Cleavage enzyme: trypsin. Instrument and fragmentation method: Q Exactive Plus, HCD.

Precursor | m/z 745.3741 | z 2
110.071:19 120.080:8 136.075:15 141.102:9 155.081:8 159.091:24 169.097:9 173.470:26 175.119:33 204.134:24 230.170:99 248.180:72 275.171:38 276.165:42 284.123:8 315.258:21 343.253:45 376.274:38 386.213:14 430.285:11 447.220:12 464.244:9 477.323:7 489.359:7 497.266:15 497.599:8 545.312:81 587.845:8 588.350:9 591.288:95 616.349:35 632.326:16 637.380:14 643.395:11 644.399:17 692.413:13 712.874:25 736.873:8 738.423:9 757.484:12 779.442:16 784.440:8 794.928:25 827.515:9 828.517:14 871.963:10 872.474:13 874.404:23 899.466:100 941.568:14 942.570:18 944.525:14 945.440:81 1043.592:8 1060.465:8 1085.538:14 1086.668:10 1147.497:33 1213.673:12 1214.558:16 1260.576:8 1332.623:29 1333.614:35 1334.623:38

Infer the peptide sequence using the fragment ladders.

The neutral mass is 1488.734 Da for the 2+ precursor at m/z 745.3741.

From the C-terminus, the y series, with water plus one proton (19.018) as its origin:
y1 175.119: +156.101 = R
y2 276.165: +101.046 = T
y4 591.288: +315.123 = possibly E + W
y ion 874.404: +283.116 = possibly P + W
y ion 945.440: +71.036 = A
y ion 1060.465: +115.025 = D
y ion 1147.497: +87.032 = S
Remaining mass between the last y ion and MH+: 342.24 = L/I with the terminal +229.16

b series, read from the N-terminus, beginning at a proton (1.007):
b1 343.253: +342.246 = L/I with the terminal +229.16
b2 430.285: +87.032 = S
b3 545.312: +115.027 = D
b4 616.349: +71.037 = A
b6 784.440: +168.091 = possibly A + P
b7 899.466: +115.026 = D
b8 1085.538: +186.072 = W
The last b ion falls 386.19 short of MH+ minus water, which corresponds to unidentified residues

Across the two ladders, b 1085.538 to the complement of y 276.165: 129.05 = E

The steps fix [TMT6plex]-LSDA<gap 168.091>DWETR, where a mass stands for residues that they leave open. Any L could be I.

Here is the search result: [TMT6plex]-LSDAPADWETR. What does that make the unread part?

168.091: PA, 168.090 by calculation
Its calculated mass is 1488.741 Da, and the precursor gives 1488.734.

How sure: 99%
Fragment annotation:
175.119	y1+
276.165	y2+
591.288	y4+
874.404	y7+
945.440	y8+
1060.465	y9+
1147.497	y10+
343.253	b1+
430.285	b2+
545.312	b3+
616.349	b4+
784.440	b6+
899.466	b7+
1085.538	b8+
315.258	a1+
588.350	a4+
141.102	int. AP-CO
169.097	int. AP
284.123	int. DAP
159.091	immonium W
230.170	whole tag